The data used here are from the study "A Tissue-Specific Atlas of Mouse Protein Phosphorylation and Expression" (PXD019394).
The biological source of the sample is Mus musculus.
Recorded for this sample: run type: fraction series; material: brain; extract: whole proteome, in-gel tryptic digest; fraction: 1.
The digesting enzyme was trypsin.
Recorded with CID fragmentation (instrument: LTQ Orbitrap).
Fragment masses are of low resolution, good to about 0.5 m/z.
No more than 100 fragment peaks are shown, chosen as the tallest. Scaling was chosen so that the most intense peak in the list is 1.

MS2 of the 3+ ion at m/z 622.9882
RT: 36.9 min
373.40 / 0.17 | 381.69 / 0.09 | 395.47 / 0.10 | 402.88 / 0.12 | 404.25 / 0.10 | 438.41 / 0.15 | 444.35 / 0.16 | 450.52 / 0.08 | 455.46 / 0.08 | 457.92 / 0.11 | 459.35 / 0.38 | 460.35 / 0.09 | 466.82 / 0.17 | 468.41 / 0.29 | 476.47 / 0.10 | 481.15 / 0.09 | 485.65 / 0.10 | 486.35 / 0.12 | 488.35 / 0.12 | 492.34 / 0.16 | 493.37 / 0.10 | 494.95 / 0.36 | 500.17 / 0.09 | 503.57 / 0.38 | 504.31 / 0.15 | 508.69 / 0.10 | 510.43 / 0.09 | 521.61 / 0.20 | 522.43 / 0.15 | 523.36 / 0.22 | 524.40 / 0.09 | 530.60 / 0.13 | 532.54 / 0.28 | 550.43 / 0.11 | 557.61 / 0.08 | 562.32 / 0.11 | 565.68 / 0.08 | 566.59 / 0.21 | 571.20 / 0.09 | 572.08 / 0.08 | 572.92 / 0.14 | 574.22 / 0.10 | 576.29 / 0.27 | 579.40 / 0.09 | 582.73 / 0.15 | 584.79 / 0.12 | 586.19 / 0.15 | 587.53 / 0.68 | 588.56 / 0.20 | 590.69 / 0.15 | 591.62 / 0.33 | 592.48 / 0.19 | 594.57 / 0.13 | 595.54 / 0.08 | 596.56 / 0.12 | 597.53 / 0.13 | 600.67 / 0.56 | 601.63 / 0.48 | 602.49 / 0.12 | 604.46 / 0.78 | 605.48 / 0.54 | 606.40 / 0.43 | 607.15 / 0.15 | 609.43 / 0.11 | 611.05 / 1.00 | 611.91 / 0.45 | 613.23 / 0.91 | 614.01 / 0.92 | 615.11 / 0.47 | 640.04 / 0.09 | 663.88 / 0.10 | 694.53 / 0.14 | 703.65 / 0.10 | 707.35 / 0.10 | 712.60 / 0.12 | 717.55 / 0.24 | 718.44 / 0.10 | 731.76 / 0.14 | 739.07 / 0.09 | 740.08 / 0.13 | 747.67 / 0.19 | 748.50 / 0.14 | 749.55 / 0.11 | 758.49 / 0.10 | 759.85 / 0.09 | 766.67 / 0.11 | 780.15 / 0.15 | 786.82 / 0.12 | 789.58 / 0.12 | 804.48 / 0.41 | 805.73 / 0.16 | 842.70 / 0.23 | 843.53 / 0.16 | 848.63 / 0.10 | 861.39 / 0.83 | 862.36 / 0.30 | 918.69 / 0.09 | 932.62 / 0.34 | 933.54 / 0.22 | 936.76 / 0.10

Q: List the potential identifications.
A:
- EKHEAVLQAGSLC(cam)APEK (confidence 90%)

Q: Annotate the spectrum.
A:
  373.40 y(3)
  444.35 y(4)
  468.41 b(8)^2
  532.54 b(10)^2
  587.53 y(11)^2
  604.46 y(5)
  694.53 b(6)
  712.60 b(13)^2
  717.55 y(6)
  718.44 y(6) M+1
  789.58 b(7)-H2O
  804.48 y(7)
  805.73 y(15)^2
  932.62 y(9)
  933.54 y(9) M+1

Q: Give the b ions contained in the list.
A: b6, b8, b10 and b13.